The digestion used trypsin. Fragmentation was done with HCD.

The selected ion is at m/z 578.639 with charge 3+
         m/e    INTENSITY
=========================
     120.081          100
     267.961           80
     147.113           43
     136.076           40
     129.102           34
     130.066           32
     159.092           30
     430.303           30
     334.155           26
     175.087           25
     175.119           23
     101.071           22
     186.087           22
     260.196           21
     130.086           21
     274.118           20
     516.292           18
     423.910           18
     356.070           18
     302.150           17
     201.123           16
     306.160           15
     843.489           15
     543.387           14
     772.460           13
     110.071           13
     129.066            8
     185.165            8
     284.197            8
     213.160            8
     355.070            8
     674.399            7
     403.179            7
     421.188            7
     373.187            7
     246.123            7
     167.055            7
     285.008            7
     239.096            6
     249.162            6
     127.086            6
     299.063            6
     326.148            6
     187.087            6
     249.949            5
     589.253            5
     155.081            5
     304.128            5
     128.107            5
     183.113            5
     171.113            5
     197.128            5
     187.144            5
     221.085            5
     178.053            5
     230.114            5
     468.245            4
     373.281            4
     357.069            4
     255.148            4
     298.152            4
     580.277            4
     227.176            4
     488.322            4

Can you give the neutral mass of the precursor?
The neutral mass is 1732.895 Da, from (m/z − 1.00728) × 3.

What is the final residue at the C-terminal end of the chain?
K = lysine.

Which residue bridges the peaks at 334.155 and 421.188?
The spacing comes out at 87.033. That corresponds to serine (S), residue mass 87.032.

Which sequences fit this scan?
FWSWVGQANDIGLLK
ID confidence: 0.99

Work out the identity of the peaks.
120.081 -> imm. F; 147.113 -> y1; 129.102 -> y1-18; 159.092 -> imm. W; 430.303 -> y4; 334.155 -> b2; 101.071 -> imm. Q; 260.196 -> y2; 130.086 -> y1-17; 306.160 -> a2; 843.489 -> y8; 543.387 -> y5; 772.460 -> y7; 284.197 -> internal-IGL; 403.179 -> b3-18; 421.188 -> b3; 373.187 -> internal-SWV; 589.253 -> b4-18; 187.144 -> y3^2+; 373.281 -> y3